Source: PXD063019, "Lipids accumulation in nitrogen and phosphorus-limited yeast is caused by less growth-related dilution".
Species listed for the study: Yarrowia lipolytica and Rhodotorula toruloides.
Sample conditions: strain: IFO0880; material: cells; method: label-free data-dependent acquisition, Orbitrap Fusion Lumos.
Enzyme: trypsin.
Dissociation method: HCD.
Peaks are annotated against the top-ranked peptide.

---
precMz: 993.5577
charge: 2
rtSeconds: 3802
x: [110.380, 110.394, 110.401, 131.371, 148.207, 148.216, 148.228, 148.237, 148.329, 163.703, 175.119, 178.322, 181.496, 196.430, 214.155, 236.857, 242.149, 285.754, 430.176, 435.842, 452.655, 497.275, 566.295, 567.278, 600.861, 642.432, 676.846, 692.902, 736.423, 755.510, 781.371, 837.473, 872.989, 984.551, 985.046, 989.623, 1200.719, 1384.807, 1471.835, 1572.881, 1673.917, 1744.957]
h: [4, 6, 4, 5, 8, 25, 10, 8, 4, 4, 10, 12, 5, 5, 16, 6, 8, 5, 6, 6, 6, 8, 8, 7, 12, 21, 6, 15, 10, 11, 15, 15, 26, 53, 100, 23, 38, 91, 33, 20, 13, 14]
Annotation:
175.12  y1
214.16  a2
242.15  b2
497.28  b5-18
600.86  y11^2+
642.43  y6
692.90  y13^2+
736.42  y14^2+
755.51  y7
837.47  y16^2+
872.99  y17^2+
984.55  p-18^2+
985.05  p-17^2+
989.62  y9
1200.72  y11
1384.81  y13
1471.84  y14
1572.88  y15
1673.92  y16
1744.96  y17
Likeliest peptide: QIATTSPSPNPHIGLLLAR, 99%
Formula: C88H148N26O26 | Precursor mass error: -2.5 ppm | Cleavages seen: 10 of 18 | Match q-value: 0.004 | Measured neutral mass: 1985.101 Da | Residues the ladder does not order: Q1-I2, P7-S8, P9-N10, P11-H12, G14-A18